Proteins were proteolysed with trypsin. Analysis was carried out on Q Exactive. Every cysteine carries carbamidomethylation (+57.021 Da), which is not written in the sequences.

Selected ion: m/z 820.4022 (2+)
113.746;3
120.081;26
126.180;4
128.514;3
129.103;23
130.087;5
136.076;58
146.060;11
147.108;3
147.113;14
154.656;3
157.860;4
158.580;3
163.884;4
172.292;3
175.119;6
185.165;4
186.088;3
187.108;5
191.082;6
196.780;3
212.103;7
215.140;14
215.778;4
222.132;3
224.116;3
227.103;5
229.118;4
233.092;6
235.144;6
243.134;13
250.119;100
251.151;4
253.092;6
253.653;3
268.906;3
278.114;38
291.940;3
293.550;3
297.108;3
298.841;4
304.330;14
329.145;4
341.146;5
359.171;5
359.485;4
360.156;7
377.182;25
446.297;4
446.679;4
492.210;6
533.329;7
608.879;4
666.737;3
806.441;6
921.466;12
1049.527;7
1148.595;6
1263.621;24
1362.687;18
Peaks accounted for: 147.11 is y1 +K; 446.30 is y4 +SVL; 533.33 is y5 +S; 806.44 is y7 +SW; 921.47 is y8 +D; 1049.53 is y9 +Q; 1148.60 is y10 +V; 1263.62 is y11 +D; 1362.69 is y12 +V; 278.11 is b2 +NY; 377.18 is b3 +V; 492.21 is b4 +D; 129.10 is y1-H2O; 130.09 is y1-NH3; 359.17 is b3-H2O; 360.16 is b3-NH3; 250.12 is a2; 187.11 is internal-SV; 136.08 is imm. Y
Likeliest peptide: NYVDVQDSWSSVLK (99%)
Modifications: none | Precursor mass error: +0.5 ppm | Explained intensity: 63% | Bonds covered: 9 of 13 | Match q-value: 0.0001 | Order not fixed by the main ion series: N1-Y2, S8-W9, S11-L13